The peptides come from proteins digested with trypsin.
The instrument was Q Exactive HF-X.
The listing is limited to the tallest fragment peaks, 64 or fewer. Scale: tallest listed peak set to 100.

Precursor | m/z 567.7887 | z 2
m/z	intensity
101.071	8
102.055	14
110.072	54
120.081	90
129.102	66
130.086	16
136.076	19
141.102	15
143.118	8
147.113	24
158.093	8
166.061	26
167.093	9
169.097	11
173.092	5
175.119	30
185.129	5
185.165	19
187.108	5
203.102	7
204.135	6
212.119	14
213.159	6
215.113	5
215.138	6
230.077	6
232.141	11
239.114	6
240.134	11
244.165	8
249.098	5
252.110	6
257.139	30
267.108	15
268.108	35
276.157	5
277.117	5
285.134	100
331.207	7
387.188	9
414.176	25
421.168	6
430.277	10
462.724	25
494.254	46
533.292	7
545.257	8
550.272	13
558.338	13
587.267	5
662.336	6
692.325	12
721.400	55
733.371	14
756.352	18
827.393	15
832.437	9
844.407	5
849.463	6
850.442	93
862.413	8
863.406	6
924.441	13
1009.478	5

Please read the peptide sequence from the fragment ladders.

Charge 2+ and m/z 567.7887 put the neutral mass of the precursor at 1133.563 Da.

Beginning at water plus a proton (19.018), read the y ions from the C-terminus:
y1 175.119: +156.101 = R
y2 232.141: +57.022 = G
y3 331.207: +99.066 = V
y4 430.277: +99.070 = V
y5 558.338: +128.061 = Q
y6 721.400: +163.062 = Y
y7 850.442: +129.042 = a mass that would fit E
Last y ion to MH+: 284.13 = a gap that may be F + H (this step gives no order)

b ladder from the N-terminus, baseline proton = 1.007:
b2 285.134: +284.127 = a gap that may be F + H (this step gives no order)
b3 414.176: +129.042 = a mass that would fit E

Partial sequence: {284.127}{129.042}YQVVGR.

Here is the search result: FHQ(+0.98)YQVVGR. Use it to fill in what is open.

The gap of 284.127 is FH, calculated 284.127.
The gap of 129.042 is Q(+0.98), calculated 129.043.
Whole peptide: calculated 1133.562 Da, measured 1133.563.

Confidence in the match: 0.99
What each peak is: 285.134 (b2), 850.442 (y7), 120.081 (imm F), 721.400 (y6), 110.072 (imm H), 494.254 (y8++), 257.139 (a2), 175.119 (y1), 414.176 (b3), 136.076 (imm Y), 267.108 (internal HQ(+0.98)), 558.338 (y5), 232.141 (y2), 430.277 (y4), 158.093 (y1-NH3), 101.071 (imm Q), 331.207 (y3), 239.114 (internal HQ(+0.98)-CO), 215.113 (y2-NH3)